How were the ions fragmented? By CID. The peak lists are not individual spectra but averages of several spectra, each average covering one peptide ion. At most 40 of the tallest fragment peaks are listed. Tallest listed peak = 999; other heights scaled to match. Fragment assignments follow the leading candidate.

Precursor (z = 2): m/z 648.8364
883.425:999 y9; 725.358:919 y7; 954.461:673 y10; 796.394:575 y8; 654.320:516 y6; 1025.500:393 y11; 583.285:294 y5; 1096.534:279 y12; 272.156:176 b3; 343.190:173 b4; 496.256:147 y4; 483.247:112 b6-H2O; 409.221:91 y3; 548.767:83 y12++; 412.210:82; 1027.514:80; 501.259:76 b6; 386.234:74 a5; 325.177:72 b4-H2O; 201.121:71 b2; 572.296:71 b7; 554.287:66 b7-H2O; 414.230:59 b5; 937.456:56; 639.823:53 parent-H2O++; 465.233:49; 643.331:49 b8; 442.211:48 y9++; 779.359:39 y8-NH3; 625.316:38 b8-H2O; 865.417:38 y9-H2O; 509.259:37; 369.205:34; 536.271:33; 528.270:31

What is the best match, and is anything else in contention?
SLAAASAAASSPHR, 99%

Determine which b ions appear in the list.
b2, b3, b4, b5, b6, b7 and b8.

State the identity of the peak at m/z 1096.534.
Ion y12 is the peak at m/z 1096.534: the last 12 residues (AAASAAASSPHR), charge 1+.